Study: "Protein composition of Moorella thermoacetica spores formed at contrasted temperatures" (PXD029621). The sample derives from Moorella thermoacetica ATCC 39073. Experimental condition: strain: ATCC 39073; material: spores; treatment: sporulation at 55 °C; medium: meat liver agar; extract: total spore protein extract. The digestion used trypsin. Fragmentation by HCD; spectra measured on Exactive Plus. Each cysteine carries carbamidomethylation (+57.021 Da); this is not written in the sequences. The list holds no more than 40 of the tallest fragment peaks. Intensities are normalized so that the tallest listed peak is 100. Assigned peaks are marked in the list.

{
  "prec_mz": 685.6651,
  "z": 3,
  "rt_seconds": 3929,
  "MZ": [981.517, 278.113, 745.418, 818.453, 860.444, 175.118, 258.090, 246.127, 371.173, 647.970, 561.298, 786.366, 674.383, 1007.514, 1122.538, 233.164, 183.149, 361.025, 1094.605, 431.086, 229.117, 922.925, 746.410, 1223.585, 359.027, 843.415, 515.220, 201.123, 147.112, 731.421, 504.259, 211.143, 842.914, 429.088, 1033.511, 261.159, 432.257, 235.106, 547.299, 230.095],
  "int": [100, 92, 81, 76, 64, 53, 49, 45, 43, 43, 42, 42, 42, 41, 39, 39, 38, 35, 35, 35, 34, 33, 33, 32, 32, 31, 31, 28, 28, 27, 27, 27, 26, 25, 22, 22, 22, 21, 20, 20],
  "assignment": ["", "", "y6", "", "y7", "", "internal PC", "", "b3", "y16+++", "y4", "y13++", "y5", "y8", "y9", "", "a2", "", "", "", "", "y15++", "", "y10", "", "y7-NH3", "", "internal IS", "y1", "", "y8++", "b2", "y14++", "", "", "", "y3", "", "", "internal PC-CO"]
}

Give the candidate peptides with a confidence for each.
LPCISNFTDFDALEREK (99%)